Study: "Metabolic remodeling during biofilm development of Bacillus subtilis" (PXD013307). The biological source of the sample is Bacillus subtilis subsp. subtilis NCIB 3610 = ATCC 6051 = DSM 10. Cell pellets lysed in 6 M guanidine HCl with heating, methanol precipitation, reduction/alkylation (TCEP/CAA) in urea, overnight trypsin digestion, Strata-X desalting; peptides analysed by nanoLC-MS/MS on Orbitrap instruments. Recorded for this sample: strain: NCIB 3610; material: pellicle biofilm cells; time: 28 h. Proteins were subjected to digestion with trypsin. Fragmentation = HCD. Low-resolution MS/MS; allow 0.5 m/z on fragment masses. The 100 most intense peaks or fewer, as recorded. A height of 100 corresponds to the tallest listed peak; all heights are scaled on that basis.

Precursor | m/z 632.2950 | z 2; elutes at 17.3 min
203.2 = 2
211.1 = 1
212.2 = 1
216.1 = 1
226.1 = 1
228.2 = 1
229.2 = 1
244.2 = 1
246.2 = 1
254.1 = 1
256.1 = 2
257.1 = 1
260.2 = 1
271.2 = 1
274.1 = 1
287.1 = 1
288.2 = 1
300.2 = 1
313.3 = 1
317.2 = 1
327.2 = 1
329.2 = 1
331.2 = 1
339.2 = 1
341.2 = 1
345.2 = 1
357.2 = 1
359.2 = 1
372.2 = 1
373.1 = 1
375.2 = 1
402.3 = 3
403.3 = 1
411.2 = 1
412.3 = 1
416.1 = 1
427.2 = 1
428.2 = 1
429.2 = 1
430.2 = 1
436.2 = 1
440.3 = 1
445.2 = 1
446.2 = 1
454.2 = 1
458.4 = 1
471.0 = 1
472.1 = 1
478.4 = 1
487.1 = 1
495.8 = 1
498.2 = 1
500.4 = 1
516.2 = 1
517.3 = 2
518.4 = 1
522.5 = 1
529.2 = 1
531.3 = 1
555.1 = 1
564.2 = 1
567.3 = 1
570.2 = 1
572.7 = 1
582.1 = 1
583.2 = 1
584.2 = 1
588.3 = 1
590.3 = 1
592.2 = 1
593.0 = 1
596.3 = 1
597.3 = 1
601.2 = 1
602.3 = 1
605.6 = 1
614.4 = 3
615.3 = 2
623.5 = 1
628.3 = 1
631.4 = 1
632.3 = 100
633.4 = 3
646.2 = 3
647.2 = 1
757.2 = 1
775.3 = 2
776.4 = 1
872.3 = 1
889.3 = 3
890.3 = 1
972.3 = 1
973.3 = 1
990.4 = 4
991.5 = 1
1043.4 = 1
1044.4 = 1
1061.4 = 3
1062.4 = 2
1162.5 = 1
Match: TTATNEEDGVAR [99%]
Mods: none | Molecular formula: C49H82N16O23 | Calculated monoisotopic mass: 1262.5739 Da | Matched intensity: 23% | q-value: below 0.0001 | Source protein: 5-amino-6-(5-phospho-D-ribitylamino)uracil phosphatase YitU (yitU, P70947) | Residues: 251-262 | Protein's organism: Bacillus subtilis | Measured neutral mass: 1262.575 Da | Order not fixed by the main ion series: V10-R12
Ion assignments:
990.4,y_9
1061.4,y_10
889.3,y_8
646.2,y_6
402.3,y_4
256.1,b_3-H2O
775.3,y_7
517.3,y_5
1062.4,y_10 iso1
203.2,b_2
991.5,y_9 iso1
890.3,y_8 iso1
572.7,y_11-H2O^2
623.5,precursor-H2O^2
345.2,y_3
647.2,y_6 iso1
601.2,b_6-NH3
776.4,y_7 iso1
274.1,b_3
357.2,b_4-H2O
872.3,y_8-NH3
375.2,b_4
1044.4,y_10-NH3
495.8,y_9^2
1043.4,y_10-H2O
628.3,y_6-H2O
327.2,y_3-H2O
445.2,y_8^2
757.2,y_7-H2O
472.1,b_5-NH3
602.3,b_6-NH3 iso1
518.4,y_5 iso1
403.3,y_4 iso1
229.2,y_2-NH3
590.3,a_6
1162.5,y_11